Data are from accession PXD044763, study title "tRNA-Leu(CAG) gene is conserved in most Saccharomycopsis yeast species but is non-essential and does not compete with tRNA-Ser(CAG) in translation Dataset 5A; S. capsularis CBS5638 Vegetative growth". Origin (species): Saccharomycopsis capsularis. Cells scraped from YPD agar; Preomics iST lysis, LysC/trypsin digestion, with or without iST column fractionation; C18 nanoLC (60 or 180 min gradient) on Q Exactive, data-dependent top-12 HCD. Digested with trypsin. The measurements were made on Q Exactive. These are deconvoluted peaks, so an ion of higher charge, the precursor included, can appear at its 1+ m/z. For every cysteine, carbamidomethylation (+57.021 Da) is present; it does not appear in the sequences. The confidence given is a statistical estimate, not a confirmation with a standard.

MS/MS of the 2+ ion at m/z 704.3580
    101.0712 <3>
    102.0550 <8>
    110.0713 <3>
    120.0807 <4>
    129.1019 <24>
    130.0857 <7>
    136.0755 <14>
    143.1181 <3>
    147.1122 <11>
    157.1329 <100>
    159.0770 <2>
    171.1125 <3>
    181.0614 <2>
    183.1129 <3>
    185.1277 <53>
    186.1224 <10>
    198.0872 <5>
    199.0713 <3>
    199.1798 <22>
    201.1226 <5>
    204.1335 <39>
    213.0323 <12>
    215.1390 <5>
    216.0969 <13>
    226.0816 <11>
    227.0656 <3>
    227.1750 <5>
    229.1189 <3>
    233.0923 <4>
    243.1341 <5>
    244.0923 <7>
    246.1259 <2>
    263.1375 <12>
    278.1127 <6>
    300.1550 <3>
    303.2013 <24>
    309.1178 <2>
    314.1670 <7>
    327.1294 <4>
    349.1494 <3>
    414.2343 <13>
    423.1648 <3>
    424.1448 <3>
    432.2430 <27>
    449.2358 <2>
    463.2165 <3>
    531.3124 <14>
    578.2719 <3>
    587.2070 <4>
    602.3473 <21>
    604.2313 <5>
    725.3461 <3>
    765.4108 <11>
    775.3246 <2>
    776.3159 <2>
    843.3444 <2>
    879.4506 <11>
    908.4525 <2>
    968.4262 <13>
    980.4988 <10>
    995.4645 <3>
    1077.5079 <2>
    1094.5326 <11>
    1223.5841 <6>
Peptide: ALENTNYAVEVGK (confidence 99%)
PTMs: none | Formula: C61H98N16O22 | Calculated monoisotopic mass: 1406.7042 Da | Precursor mass error: -1.9 ppm | Explained intensity: 79% | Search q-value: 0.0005 | Order taken from the database: A1-L2
Identified fragments:
ion	m/z
imm. E	102.06
y1-H2O	129.10
y1-NH3	130.09
imm. Y	136.08
internal-AV-CO	143.12
y1	147.11
a2	157.13
internal-AV	171.11
b2	185.13
y2-H2O	186.12
internal-NT-H2O	198.09
internal-VE-CO	201.12
y2	204.13
internal-LE-CO	215.14
internal-NT	216.10
internal-EN-H2O	226.08
internal-VE	229.12
internal-LE	243.13
internal-EN	244.09
internal-NY	278.11
internal-AVE	300.16
y3	303.20
b3	314.17
internal-NYA	349.15
y4-H2O	414.23
y4	432.24
internal-YAVE	463.22
y5	531.31
y6	602.35
y7	765.41
y8	879.45
y9	980.50
y10-NH3	1077.51
y10	1094.53
y11	1223.58